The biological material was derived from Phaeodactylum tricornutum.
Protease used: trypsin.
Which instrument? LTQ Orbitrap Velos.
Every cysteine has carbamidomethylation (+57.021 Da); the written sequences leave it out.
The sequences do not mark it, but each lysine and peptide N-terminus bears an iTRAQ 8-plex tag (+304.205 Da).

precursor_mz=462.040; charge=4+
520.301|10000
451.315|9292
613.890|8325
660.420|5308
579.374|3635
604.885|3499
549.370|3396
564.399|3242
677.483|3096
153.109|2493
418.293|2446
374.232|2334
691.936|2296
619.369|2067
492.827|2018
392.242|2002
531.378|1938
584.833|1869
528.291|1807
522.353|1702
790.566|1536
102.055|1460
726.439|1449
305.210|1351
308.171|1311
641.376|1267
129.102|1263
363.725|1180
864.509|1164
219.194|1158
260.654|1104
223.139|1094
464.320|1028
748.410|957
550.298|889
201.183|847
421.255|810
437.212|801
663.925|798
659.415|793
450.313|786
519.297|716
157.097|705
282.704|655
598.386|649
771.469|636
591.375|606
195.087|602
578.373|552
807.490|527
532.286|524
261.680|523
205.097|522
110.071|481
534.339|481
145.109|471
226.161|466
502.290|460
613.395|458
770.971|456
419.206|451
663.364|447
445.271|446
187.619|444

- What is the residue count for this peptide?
  Residue count: 12.

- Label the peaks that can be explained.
  imm(E) (102.055); imm(H) (110.071); internal-GV-28 (129.102); internal-GV (157.097); internal-GH (195.087); y1(2+) (226.161); y2(2+) (282.704); cleaved tag (305.210); internal-LGH (308.171); b1 (392.242); internal-LGHI (421.255); internal-ELGH (437.212); b2-18 (445.271); y1 (451.315); y5(2+) (464.320); y6(2+) (492.827); b3-18 (502.290); b3 (520.301); b8(2+) (528.291); y7(2+) (549.370); y2 (564.399); b9(2+) (584.833); a4 (591.375); y8-18(2+) (604.885); y8(2+) (613.890); b4 (619.369); b10(2+) (641.376); y3 (677.483); y10(2+) (691.936); b5 (748.410); y4 (790.566)

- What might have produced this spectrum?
  SAGVELGHILLK (99%)

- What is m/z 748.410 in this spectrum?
  Identity of m/z 748.410: b5 - the first 5 residues (SAGVE), charge 1+.

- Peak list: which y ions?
  y1, y2, y3, y4, y5, y6, y7, y8 and y10.

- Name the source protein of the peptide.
  ATP-dependent RNA helicase (PHATRDRAFT_43245, B7FR43), residues 412 to 423.

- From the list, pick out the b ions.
  b1, b3, b4, b5, b8, b9 and b10.